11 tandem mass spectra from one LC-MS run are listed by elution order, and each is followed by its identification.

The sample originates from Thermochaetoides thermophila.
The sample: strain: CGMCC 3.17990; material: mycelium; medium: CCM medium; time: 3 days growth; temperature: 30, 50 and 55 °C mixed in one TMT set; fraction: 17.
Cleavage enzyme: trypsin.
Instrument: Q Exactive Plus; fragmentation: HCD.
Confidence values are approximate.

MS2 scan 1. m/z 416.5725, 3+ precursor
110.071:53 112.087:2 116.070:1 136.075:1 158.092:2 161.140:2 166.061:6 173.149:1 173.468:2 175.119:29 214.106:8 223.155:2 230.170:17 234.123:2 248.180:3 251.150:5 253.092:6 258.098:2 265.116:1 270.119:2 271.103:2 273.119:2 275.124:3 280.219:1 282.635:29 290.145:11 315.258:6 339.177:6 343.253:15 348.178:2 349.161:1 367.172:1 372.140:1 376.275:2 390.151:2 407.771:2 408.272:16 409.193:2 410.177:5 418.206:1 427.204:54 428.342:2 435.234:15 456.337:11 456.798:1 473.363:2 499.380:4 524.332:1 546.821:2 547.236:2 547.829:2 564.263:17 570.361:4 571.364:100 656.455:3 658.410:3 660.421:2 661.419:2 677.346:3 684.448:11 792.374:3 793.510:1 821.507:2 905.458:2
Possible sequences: {"(tmt)-LLDIHHDR": "99%"}
Annotation:
110.071 53 Imm-H
112.087 2 Imm-R-NH3
116.070 1 ?
136.075 1 ?
158.092 2 y1-NH3
161.140 2 ?
166.061 6 ?
173.149 1 ?
173.468 2 ?
175.119 29 y1
214.106 8 y3^2
223.155 2 IH-CO internal
230.170 17 tag ion
234.123 2 ?
248.180 3 ?
251.150 5 IH internal
253.092 6 HD internal
258.098 2 ?
265.116 1 ?
270.119 2 ?
271.103 2 ?
273.119 2 y2-NH3
275.124 3 HH internal
280.219 1 ?
282.635 29 y4^2
290.145 11 y2
315.258 6 a1
339.177 6 y5^2
343.253 15 b1
348.178 2 ?
349.161 1 ?
367.172 1 ?
372.140 1 ?
376.275 2 ?
390.151 2 HHD internal
407.771 2 ?
408.272 16 ?
409.193 2 y3-H2O
410.177 5 y3-NH3
418.206 1 ?
427.204 54 y3
428.342 2 a2
435.234 15 ?
456.337 11 b2
456.798 1 ?
473.363 2 ?
499.380 4 ?
524.332 1 ?
546.821 2 ?
547.236 2 y4-NH3
547.829 2 ?
564.263 17 y4
570.361 4 ?
571.364 100 b3
656.455 3 a4
658.410 3 ?
660.421 2 ?
661.419 2 ?
677.346 3 y5
684.448 11 b4
792.374 3 y6
793.510 1 a5
821.507 2 b5
905.458 2 y7

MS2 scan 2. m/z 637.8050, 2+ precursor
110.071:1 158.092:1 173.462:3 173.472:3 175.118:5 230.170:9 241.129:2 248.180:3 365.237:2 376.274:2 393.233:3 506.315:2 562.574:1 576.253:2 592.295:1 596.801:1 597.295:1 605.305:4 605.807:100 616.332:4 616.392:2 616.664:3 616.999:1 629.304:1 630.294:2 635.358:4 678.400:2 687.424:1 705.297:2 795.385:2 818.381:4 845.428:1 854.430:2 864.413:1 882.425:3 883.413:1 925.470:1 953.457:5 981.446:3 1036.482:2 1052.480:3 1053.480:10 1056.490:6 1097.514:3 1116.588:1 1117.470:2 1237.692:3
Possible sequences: {"(tmt)-YLEC(cam)SAM(ox)R": "90%"}
Annotation:
110.071 1 ?
158.092 1 y1-NH3
173.462 3 ?
173.472 3 ?
175.118 5 y1
230.170 9 tag ion
241.129 2 ?
248.180 3 ?
365.237 2 a1
376.274 2 ?
393.233 3 b1
506.315 2 b2
562.574 1 ?
576.253 2 y5-CH4SO
592.295 1 ?
596.801 1 ?
597.295 1 ?
605.305 4 ?
605.807 100 p-CH4SO^2
616.332 4 ?
616.392 2 ?
616.664 3 ?
616.999 1 ?
629.304 1 ?
630.294 2 ?
635.358 4 b3
678.400 2 ?
687.424 1 ?
705.297 2 y6-CH4SO
795.385 2 b4
818.381 4 y7-CH4SO
845.428 1 ?
854.430 2 a5
864.413 1 b5-H2O
882.425 3 b5
883.413 1 ?
925.470 1 ?
953.457 5 b6
981.446 3 ?
1036.482 2 ?
1052.480 3 ?
1053.480 10 ?
1056.490 6 ?
1097.514 3 ?
1116.588 1 ?
1117.470 2 ?
1237.692 3 ?

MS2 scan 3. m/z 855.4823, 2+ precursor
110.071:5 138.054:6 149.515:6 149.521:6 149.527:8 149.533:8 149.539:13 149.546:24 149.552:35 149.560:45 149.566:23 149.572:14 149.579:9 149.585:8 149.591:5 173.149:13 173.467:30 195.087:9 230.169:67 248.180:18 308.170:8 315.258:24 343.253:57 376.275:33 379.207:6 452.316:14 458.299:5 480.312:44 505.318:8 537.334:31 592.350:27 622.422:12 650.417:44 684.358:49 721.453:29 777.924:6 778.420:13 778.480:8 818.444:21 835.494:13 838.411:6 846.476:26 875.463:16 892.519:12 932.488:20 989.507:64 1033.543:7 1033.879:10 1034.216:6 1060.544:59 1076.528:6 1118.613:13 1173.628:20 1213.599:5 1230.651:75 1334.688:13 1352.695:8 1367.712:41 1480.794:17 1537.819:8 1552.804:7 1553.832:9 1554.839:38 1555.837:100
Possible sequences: {"(tmt)-LHGLAGGGPESEK(tmt)": "99%"}
Annotation:
110.071 5 Imm-H
138.054 6 ?
149.515 6 ?
149.521 6 ?
149.527 8 ?
149.533 8 ?
149.539 13 ?
149.546 24 ?
149.552 35 ?
149.560 45 ?
149.566 23 ?
149.572 14 ?
149.579 9 ?
149.585 8 ?
149.591 5 ?
173.149 13 ?
173.467 30 ?
195.087 9 HG internal
230.169 67 tag ion
248.180 18 ?
308.170 8 HGL internal
315.258 24 a1
343.253 57 b1
376.275 33 y1
379.207 6 HGLA internal
452.316 14 a2
458.299 5 ?
480.312 44 b2
505.318 8 y2
537.334 31 b3
592.350 27 y3
622.422 12 a4
650.417 44 b4
684.358 49 y12^2
721.453 29 b5
777.924 6 ?
778.420 13 ?
778.480 8 b6
818.444 21 y5
835.494 13 b7
838.411 6 ?
846.476 26 p-H2O^2
875.463 16 y6
892.519 12 b8
932.488 20 y7
989.507 64 y8
1033.543 7 ?
1033.879 10 ?
1034.216 6 ?
1060.544 59 y9
1076.528 6 ?
1118.613 13 b10
1173.628 20 y10
1213.599 5 ?
1230.651 75 y11
1334.688 13 b12
1352.695 8 ?
1367.712 41 y12
1480.794 17 ?
1537.819 8 ?
1552.804 7 ?
1553.832 9 ?
1554.839 38 ?
1555.837 100 ?

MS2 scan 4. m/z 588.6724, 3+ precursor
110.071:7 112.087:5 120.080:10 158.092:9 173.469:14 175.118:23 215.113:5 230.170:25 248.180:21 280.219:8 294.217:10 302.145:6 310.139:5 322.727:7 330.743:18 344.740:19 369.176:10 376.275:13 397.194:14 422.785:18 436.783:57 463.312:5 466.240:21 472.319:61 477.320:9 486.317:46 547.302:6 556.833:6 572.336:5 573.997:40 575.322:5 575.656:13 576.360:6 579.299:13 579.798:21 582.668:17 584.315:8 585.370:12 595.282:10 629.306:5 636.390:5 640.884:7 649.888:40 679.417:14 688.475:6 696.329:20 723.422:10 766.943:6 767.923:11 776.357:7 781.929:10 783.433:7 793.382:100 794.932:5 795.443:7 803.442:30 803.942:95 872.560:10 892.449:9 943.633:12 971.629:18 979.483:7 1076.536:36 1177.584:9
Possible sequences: {"(tmt)-K(tmt)TPSVPTEFSGR": "99%"}
Annotation:
110.071 7 ?
112.087 5 Imm-R-NH3
120.080 10 Imm-F
158.092 9 y1-NH3
173.469 14 ?
175.118 23 y1
215.113 5 y2-NH3
230.170 25 tag ion
248.180 21 ?
280.219 8 ?
294.217 10 b1^2
302.145 6 y3-NH3
310.139 5 ?
322.727 7 ?
330.743 18 ?
344.740 19 b2^2
369.176 10 ?
376.275 13 ?
397.194 14 y7^2
422.785 18 ?
436.783 57 b4^2
463.312 5 ?
466.240 21 y4
472.319 61 ?
477.320 9 ?
486.317 46 b5^2
547.302 6 ?
556.833 6 ?
572.336 5 ?
573.997 40 ?
575.322 5 ?
575.656 13 ?
576.360 6 b7-H2O^2
579.299 13 ?
579.798 21 ?
582.668 17 p-H2O^3
584.315 8 ?
585.370 12 b7^2
595.282 10 y5
629.306 5 ?
636.390 5 ?
640.884 7 b8-H2O^2
649.888 40 b8^2
679.417 14 ?
688.475 6 b2
696.329 20 y6
723.422 10 b9^2
766.943 6 b10^2
767.923 11 ?
776.357 7 y7-NH3
781.929 10 ?
783.433 7 ?
793.382 100 y7
794.932 5 ?
795.443 7 b11^2
803.442 30 ?
803.942 95 ?
872.560 10 b4
892.449 9 y8
943.633 12 a5
971.629 18 b5
979.483 7 y9
1076.536 36 y10
1177.584 9 y11

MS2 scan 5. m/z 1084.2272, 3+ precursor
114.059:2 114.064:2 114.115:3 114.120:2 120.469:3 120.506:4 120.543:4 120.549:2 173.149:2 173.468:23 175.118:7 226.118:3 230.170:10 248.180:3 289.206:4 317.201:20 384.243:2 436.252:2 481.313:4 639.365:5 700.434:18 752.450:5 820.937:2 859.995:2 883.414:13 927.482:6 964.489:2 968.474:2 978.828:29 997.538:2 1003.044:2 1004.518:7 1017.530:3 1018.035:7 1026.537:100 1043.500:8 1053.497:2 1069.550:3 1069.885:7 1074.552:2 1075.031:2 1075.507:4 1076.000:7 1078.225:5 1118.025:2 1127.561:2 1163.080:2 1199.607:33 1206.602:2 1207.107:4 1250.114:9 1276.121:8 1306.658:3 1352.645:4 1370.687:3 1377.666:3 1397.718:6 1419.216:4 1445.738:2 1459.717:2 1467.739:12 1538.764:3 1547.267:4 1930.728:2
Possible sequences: {"(tmt)-SPPQISSASDPNVTSRPSEPATDTTPLLR": "90%"}
Annotation:
114.059 2 ?
114.064 2 ?
114.115 3 ?
114.120 2 ?
120.469 3 ?
120.506 4 ?
120.543 4 ?
120.549 2 ?
173.149 2 ?
173.468 23 ?
175.118 7 y1
226.118 3 PQ internal
230.170 10 tag ion
248.180 3 ?
289.206 4 a1
317.201 20 b1
384.243 2 ?
436.252 2 PPQI internal
481.313 4 y4-NH3
639.365 5 b4
700.434 18 y6
752.450 5 b5
820.937 2 y15^2
859.995 2 ?
883.414 13 ?
927.482 6 b16^2
964.489 2 ?
968.474 2 ?
978.828 29 y28^3
997.538 2 b8
1003.044 2 ?
1004.518 7 ?
1017.530 3 y19-H2O^2
1018.035 7 y19-H2O^2 M+1
1026.537 100 y19^2
1043.500 8 ?
1053.497 2 ?
1069.550 3 ?
1069.885 7 ?
1074.552 2 ?
1075.031 2 b19-H2O^2
1075.507 4 ?
1076.000 7 ?
1078.225 5 p-H2O^3
1118.025 2 ?
1127.561 2 y21^2
1163.080 2 y22^2
1199.607 33 b10
1206.602 2 y23^2
1207.107 4 y23^2 M+1
1250.114 9 y24^2
1276.121 8 b23^2
1306.658 3 y25^2
1352.645 4 ?
1370.687 3 y26^2
1377.666 3 ?
1397.718 6 y13
1419.216 4 y27^2
1445.738 2 ?
1459.717 2 ?
1467.739 12 y28^2
1538.764 3 ?
1547.267 4 ?
1930.728 2 ?

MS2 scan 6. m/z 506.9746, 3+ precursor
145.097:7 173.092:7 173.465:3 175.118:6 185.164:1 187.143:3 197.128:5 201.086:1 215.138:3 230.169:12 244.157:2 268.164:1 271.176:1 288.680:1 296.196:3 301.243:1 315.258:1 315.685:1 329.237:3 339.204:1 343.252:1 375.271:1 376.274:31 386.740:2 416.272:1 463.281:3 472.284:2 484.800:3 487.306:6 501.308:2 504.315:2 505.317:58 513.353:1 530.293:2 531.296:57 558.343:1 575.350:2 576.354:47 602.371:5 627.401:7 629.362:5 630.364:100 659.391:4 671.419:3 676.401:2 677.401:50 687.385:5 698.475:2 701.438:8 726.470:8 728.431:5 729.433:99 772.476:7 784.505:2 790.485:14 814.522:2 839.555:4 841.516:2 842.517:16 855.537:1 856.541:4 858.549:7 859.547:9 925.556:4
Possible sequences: {"(tmt)-VSDVVLTAEK(tmt)": "99%"}
Annotation:
145.097 7 TA-CO internal
173.092 7 TA internal
173.465 3 ?
175.118 6 ?
185.164 1 ?
187.143 3 LT-CO internal
197.128 5 LT-H2O internal
201.086 1 AE internal
215.138 3 LT internal
230.169 12 tag ion
244.157 2 y2-H2O^2
268.164 1 ?
271.176 1 ?
288.680 1 y3^2
296.196 3 ?
301.243 1 a1
315.258 1 ?
315.685 1 ?
329.237 3 b1
339.204 1 y4^2
343.252 1 ?
375.271 1 ?
376.274 31 y1
386.740 2 y5-H2O^2
416.272 1 b2
463.281 3 ?
472.284 2 ?
484.800 3 ?
487.306 6 y2-H2O
501.308 2 ?
504.315 2 ?
505.317 58 y2
513.353 1 ?
530.293 2 ?
531.296 57 b3
558.343 1 y3-H2O
575.350 2 ?
576.354 47 y3
602.371 5 a4
627.401 7 ?
629.362 5 ?
630.364 100 b4
659.391 4 y4-H2O
671.419 3 ?
676.401 2 ?
677.401 50 y4
687.385 5 ?
698.475 2 ?
701.438 8 a5
726.470 8 ?
728.431 5 ?
729.433 99 b5
772.476 7 y5-H2O
784.505 2 ?
790.485 14 y5
814.522 2 a6
839.555 4 ?
841.516 2 ?
842.517 16 b6
855.537 1 ?
856.541 4 ?
858.549 7 ?
859.547 9 ?
925.556 4 b7-H2O
Probable co-eluting peptide: (tmt)-LGINVIR, charge 2, m/z 507.34; its peaks: 175.118 y1 | 627.401 b4 | 671.419 y6 | 726.470 b5 | 839.555 b6

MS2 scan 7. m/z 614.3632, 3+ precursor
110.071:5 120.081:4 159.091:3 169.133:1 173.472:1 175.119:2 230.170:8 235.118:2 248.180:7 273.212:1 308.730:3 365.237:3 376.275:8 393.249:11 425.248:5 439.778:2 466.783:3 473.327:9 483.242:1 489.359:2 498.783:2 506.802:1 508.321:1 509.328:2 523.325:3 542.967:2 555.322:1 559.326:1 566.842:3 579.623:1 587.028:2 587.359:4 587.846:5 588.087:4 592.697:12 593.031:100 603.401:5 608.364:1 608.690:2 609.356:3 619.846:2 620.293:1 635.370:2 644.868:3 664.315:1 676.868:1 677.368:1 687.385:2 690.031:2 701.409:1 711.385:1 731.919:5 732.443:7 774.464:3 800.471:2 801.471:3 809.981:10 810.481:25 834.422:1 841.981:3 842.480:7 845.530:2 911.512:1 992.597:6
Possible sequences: {"(tmt)-M(ox)K(tmt)DFIENLK(tmt)": "90%"}
Annotation:
110.071 5 ?
120.081 4 Imm-F
159.091 3 ?
169.133 1 ?
173.472 1 ?
175.119 2 ?
230.170 8 tag ion
235.118 2 ?
248.180 7 ?
273.212 1 ?
308.730 3 ?
365.237 3 ?
376.275 8 y1
393.249 11 ?
425.248 5 b3^2
439.778 2 ?
466.783 3 ?
473.327 9 ?
483.242 1 ?
489.359 2 y2
498.783 2 b4^2
506.802 1 ?
508.321 1 ?
509.328 2 ?
523.325 3 ?
542.967 2 ?
555.322 1 b5^2
559.326 1 ?
566.842 3 ?
579.623 1 ?
587.028 2 ?
587.359 4 ?
587.846 5 ?
588.087 4 ?
592.697 12 ?
593.031 100 p-CH4SO^3
603.401 5 y3
608.364 1 p-H2O^3
608.690 2 p-NH3^3
609.356 3 ?
619.846 2 b6^2
620.293 1 ?
635.370 2 ?
644.868 3 ?
664.315 1 ?
676.868 1 b7^2
677.368 1 b7^2 M+1
687.385 2 ?
690.031 2 ?
701.409 1 ?
711.385 1 ?
731.919 5 ?
732.443 7 y4
774.464 3 ?
800.471 2 ?
801.471 3 ?
809.981 10 ?
810.481 25 ?
834.422 1 ?
841.981 3 ?
842.480 7 ?
845.530 2 y5
911.512 1 ?
992.597 6 y6

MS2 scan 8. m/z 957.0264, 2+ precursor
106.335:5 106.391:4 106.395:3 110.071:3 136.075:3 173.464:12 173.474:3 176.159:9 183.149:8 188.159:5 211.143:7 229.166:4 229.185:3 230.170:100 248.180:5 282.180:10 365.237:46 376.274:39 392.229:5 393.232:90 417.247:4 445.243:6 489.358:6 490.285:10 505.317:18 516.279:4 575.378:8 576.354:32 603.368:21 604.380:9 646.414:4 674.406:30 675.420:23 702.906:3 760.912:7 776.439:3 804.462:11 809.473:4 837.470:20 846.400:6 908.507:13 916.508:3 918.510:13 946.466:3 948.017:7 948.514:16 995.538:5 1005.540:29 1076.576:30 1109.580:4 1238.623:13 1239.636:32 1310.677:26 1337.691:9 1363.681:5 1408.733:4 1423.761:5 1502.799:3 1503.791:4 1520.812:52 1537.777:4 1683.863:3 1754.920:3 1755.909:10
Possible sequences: {"(tmt)-YPIAYASNEVAEK(tmt)": "99%"}
Annotation:
106.335 5 ?
106.391 4 ?
106.395 3 ?
110.071 3 ?
136.075 3 Imm-Y
173.464 12 ?
173.474 3 ?
176.159 9 ?
183.149 8 PI-CO internal
188.159 5 ?
211.143 7 PI internal
229.166 4 ?
229.185 3 ?
230.170 100 tag ion
248.180 5 ?
282.180 10 PIA internal
365.237 46 a1
376.274 39 y1
392.229 5 ?
393.232 90 b1
417.247 4 ?
445.243 6 PIAY internal
489.358 6 ?
490.285 10 b2
505.317 18 y2
516.279 4 PIAYA internal
575.378 8 a3
576.354 32 y3
603.368 21 b3
604.380 9 ?
646.414 4 a4
674.406 30 b4
675.420 23 y4
702.906 3 ?
760.912 7 y12^2
776.439 3 ?
804.462 11 y5
809.473 4 a5
837.470 20 b5
846.400 6 ?
908.507 13 b6
916.508 3 ?
918.510 13 y6
946.466 3 ?
948.017 7 p-H2O^2
948.514 16 p-NH3^2
995.538 5 b7
1005.540 29 y7
1076.576 30 y8
1109.580 4 b8
1238.623 13 b9
1239.636 32 y9
1310.677 26 y10
1337.691 9 b10
1363.681 5 ?
1408.733 4 b11
1423.761 5 y11
1502.799 3 y12-H2O
1503.791 4 y12-NH3
1520.812 52 y12
1537.777 4 b12
1683.863 3 ?
1754.920 3 ?
1755.909 10 ?

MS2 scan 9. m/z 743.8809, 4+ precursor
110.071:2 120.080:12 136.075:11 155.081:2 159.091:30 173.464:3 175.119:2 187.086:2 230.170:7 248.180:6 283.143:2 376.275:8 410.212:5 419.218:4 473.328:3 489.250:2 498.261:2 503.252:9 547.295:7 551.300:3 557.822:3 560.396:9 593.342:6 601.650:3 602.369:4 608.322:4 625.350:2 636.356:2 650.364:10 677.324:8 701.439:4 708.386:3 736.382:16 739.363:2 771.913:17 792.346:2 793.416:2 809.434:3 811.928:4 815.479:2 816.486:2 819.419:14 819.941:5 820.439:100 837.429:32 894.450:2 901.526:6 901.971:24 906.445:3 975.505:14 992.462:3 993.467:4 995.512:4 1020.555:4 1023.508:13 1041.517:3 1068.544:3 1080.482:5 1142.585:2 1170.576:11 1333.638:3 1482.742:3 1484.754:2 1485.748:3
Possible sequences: {"(tmt)-YTGGQTWFYPGWNAGRPEDAIK(tmt)": "99%"}
Annotation:
110.071 2 ?
120.080 12 Imm-F
136.075 11 Imm-Y
155.081 2 PG internal
159.091 30 Imm-W
173.464 3 ?
175.119 2 ?
187.086 2 ?
230.170 7 tag ion
248.180 6 ?
283.143 2 ?
376.275 8 y1
410.212 5 ?
419.218 4 ?
473.328 3 ?
489.250 2 ?
498.261 2 ?
503.252 9 ?
547.295 7 y13^3
551.300 3 b3
557.822 3 y8^2
560.396 9 y3
593.342 6 y9^2
601.650 3 y14^3
602.369 4 ?
608.322 4 b4
625.350 2 ?
636.356 2 ?
650.364 10 y10^2
677.324 8 ?
701.439 4 ?
708.386 3 a5
736.382 16 b5
739.363 2 ?
771.913 17 y12^2
792.346 2 ?
793.416 2 ?
809.434 3 a6
811.928 4 y13-NH3^2
815.479 2 ?
816.486 2 ?
819.419 14 b6-H2O
819.941 5 ?
820.439 100 y13^2
837.429 32 b6
894.450 2 ?
901.526 6 y6
901.971 24 y14^2
906.445 3 ?
975.505 14 y15^2
992.462 3 ?
993.467 4 ?
995.512 4 a7
1020.555 4 ?
1023.508 13 b7
1041.517 3 ?
1068.544 3 y16^2
1080.482 5 ?
1142.585 2 a8
1170.576 11 b8
1333.638 3 b9
1482.742 3 ?
1484.754 2 ?
1485.748 3 ?

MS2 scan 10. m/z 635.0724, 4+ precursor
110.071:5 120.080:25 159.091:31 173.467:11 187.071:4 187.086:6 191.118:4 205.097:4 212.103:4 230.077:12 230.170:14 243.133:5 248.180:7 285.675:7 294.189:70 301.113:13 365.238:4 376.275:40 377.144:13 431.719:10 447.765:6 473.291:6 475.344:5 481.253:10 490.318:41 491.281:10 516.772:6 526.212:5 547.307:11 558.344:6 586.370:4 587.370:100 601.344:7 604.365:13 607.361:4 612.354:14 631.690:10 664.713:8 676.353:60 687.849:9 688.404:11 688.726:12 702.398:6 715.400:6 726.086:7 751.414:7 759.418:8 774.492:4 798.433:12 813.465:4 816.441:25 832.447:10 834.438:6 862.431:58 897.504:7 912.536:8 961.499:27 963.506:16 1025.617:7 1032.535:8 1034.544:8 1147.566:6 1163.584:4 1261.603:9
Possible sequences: {"(tmt)-M(ox)GLEWVADNIEAFGGDPNK(tmt)": "99%"}
Annotation:
110.071 5 ?
120.080 25 Imm-F
159.091 31 Imm-W
173.467 11 ?
187.071 4 AD internal
187.086 6 ?
191.118 4 ?
205.097 4 FG internal
212.103 4 PN internal
230.077 12 DN internal
230.170 14 tag ion
243.133 5 LE internal
248.180 7 ?
285.675 7 y3-NH3^2
294.189 70 y3^2
301.113 13 ADN internal
365.238 4 ?
376.275 40 y1
377.144 13 FGGD internal
431.719 10 ?
447.765 6 ?
473.291 6 y2-NH3
475.344 5 ?
481.253 10 ?
490.318 41 y2
491.281 10 ?
516.772 6 ?
526.212 5 ?
547.307 11 b3
558.344 6 ?
586.370 4 ?
587.370 100 y3
601.344 7 ?
604.365 13 ?
607.361 4 ?
612.354 14 b4-CH4SO
631.690 10 ?
664.713 8 ?
676.353 60 b4
687.849 9 ?
688.404 11 ?
688.726 12 ?
702.398 6 y4
715.400 6 ?
726.086 7 ?
751.414 7 ?
759.418 8 y5
774.492 4 ?
798.433 12 y6-H2O
813.465 4 ?
816.441 25 y6
832.447 10 ?
834.438 6 a5
862.431 58 b5
897.504 7 b6-CH4SO
912.536 8 ?
961.499 27 b6
963.506 16 y7
1025.617 7 ?
1032.535 8 b7
1034.544 8 y8
1147.566 6 b8
1163.584 4 y9
1261.603 9 b9

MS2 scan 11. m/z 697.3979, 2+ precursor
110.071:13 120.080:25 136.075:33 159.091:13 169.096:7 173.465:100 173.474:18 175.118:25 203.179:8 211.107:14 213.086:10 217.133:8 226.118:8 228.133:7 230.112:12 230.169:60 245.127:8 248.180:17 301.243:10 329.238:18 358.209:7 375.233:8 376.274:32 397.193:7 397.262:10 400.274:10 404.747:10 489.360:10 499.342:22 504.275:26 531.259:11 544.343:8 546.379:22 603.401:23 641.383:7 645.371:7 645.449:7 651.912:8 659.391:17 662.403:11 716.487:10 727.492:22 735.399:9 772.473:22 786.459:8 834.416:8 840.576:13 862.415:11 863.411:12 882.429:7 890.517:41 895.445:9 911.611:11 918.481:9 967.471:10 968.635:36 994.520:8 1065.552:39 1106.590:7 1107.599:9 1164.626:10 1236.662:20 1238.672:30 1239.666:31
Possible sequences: {"(tmt)-VAVYIDESIR": "99%"}
Annotation:
110.071 13 ?
120.080 25 ?
136.075 33 Imm-Y
159.091 13 ?
169.096 7 ?
173.465 100 ?
173.474 18 ?
175.118 25 y1
203.179 8 ?
211.107 14 ?
213.086 10 ?
217.133 8 ?
226.118 8 ?
228.133 7 ?
230.112 12 ?
230.169 60 tag ion
245.127 8 ?
248.180 17 ?
301.243 10 a1
329.238 18 b1
358.209 7 y3-NH3
375.233 8 y3
376.274 32 ?
397.193 7 ?
397.262 10 ?
400.274 10 b2
404.747 10 ?
489.360 10 ?
499.342 22 b3
504.275 26 y4
531.259 11 ?
544.343 8 ?
546.379 22 ?
603.401 23 ?
641.383 7 ?
645.371 7 ?
645.449 7 ?
651.912 8 ?
659.391 17 ?
662.403 11 b4
716.487 10 ?
727.492 22 ?
735.399 9 ?
772.473 22 ?
786.459 8 ?
834.416 8 ?
840.576 13 ?
862.415 11 ?
863.411 12 ?
882.429 7 ?
890.517 41 b6
895.445 9 y7
911.611 11 ?
918.481 9 ?
967.471 10 ?
968.635 36 ?
994.520 8 y8
1065.552 39 y9
1106.590 7 b8
1107.599 9 b8 M+1
1164.626 10 ?
1236.662 20 ?
1238.672 30 ?
1239.666 31 ?